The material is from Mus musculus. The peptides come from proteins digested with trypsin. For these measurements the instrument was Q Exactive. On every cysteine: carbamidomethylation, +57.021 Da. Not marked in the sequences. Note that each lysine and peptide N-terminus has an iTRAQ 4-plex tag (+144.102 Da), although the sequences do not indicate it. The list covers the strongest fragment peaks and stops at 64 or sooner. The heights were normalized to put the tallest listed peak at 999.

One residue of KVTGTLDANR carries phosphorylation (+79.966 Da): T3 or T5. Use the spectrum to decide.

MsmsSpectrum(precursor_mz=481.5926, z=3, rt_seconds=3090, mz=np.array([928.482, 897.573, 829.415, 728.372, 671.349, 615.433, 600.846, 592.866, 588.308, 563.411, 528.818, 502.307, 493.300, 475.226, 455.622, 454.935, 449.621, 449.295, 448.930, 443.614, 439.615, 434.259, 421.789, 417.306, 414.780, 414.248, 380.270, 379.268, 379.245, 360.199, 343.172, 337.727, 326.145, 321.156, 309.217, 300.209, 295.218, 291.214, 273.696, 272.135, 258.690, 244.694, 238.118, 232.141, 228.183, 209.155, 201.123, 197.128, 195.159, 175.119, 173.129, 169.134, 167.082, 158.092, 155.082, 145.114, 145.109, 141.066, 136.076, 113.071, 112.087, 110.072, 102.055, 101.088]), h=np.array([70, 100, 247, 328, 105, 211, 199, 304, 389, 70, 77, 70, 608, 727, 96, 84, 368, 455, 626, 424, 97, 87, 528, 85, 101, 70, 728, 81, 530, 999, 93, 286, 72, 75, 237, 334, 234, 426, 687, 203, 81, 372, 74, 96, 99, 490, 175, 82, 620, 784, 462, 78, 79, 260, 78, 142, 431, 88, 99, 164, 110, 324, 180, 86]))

Modification site T5, peptide KVTGT[+79.9663]LDANR. A fit to b3^2+ at 309.217 and b4^2+ at 337.727 is obtained with T5 and not with T3.

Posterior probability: 0.99
Fragment ions: 112.087 (imm R-NH3) | 145.109 (intact tag) | 158.092 (y1-NH3) | 173.129 (int VT-CO) | 175.119 (y1) | 201.123 (int VT) | 209.155 (b1^2+) | 238.118 (y4^2+) | 258.690 (b2^2+) | 272.135 (y2-NH3) | 300.209 (b3-H2O^2+) | 309.217 (b3^2+) | 337.727 (b4^2+) | 343.172 (y3-NH3) | 360.199 (y3) | 379.245 (b5-H3PO4^2+) | 417.306 (b1) | 448.930 (p-H3PO4^3+) | 475.226 (y4) | 493.300 (b7-H3PO4^2+) | 528.818 (b8-H3PO4^2+) | 588.308 (y5) | 671.349 (y6-H3PO4) | 728.372 (y7-H3PO4) | 829.415 (y8-H3PO4) | 928.482 (y9-H3PO4)